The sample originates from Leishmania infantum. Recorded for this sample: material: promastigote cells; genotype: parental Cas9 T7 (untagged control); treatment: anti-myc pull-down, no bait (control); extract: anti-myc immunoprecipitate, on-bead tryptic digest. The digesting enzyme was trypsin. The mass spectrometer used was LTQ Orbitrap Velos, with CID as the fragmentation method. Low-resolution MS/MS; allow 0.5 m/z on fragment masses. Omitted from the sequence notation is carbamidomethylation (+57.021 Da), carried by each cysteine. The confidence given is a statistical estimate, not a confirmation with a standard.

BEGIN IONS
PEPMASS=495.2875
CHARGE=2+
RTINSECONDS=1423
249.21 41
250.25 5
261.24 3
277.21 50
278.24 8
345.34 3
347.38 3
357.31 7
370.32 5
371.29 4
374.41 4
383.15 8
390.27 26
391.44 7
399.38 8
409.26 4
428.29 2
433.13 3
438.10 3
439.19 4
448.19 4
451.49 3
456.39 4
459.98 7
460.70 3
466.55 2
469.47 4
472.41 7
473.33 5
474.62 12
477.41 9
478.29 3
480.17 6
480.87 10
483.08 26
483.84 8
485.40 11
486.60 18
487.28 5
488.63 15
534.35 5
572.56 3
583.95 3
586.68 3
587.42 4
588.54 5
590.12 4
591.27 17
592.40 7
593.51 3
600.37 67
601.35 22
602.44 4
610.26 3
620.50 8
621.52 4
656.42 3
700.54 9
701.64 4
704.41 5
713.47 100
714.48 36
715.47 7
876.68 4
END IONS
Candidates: {"LYLPNELK": "fairly confident, 95%"}
Calculated mass: 988.5593 Da
Precursor error: +1.1 ppm
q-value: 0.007
Order not shown by the fragments: L1-Y2, N5-K8
Peak annotations:
ion	m/z
a2	249.21
b2	277.21
b3	390.27
b3 isotope	391.44
y4-H2O	485.40
precursor-H2O 2+	486.60
b4	487.28
y5	600.37
y6	713.47
y6 isotope	714.48